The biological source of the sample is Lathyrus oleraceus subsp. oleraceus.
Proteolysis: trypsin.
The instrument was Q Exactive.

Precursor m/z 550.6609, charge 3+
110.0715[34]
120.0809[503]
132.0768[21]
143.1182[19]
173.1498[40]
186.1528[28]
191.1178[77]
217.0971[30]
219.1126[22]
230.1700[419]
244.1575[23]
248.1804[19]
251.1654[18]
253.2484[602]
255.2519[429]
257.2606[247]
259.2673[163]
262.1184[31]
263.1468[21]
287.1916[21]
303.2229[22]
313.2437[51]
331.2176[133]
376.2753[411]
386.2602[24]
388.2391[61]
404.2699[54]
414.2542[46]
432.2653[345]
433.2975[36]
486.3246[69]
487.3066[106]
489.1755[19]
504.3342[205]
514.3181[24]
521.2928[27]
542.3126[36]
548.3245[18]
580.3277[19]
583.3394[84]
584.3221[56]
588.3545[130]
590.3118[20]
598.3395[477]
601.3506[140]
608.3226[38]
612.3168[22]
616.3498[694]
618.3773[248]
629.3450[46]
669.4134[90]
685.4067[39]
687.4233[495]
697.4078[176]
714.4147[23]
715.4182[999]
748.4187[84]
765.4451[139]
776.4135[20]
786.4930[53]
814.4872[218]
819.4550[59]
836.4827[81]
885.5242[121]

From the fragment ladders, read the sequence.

Converting the precursor at m/z 550.6609 (3+) to neutral mass gives 1648.961 Da.

y series read C-terminus first; origin at water plus a proton (19.018):
y1 376.2753: +357.2575 = K(+229.16)
y2 504.3342: +128.0589 = Q
y3 618.3773: +114.0431 = N
y4 765.4451: +147.0678 = F
y5 836.4827: +71.0376 = A
From the last y ion up to MH+: 813.49 = a gap of unknown composition

Stepping through the b ions from the N-terminus, beginning from a proton (1.007):
b1 331.2176: +330.2103 = T with the terminal +229.16
b2 432.2653: +101.0477 = T
b4 616.3498: +184.0845 = a gap that fits P + S (order open)
b5 715.4182: +99.0684 = V
b6 814.4872: +99.0690 = V
b7 885.5242: +71.0370 = A

What the steps support is [TMT6plex]-TT<gap 184.0845>VVAFNQK[TMT6plex]; they leave the rest open.

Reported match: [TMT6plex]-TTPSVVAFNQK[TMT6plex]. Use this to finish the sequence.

- PS: calculated 184.085, observed 184.0845
Its calculated mass is 1648.955 Da, and the precursor gives 1648.961.

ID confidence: very high
Explained peaks: b5 715.42 | b4 616.35 | Imm-F 120.08 | a5 687.42 | b4-18 598.34 | cleaved tag 230.17 | y1 376.28 | b2 432.27 | y3 618.38 | b6 814.49 | y2 504.33 | b5-18 697.41 | y3-17 601.35 | y4 765.45 | b1 331.22 | a4 588.35 | b7 885.52 | y2-17 487.31 | y4-17 748.42 | y5 836.48 | int. AF-28 191.12 | y2-18 486.32 | y5-17 819.46 | a2 404.27 | a6 786.49 | b2-18 414.25 | int. FN 262.12 | y2-17^2 244.16 | a1 303.22 | int. AF 219.11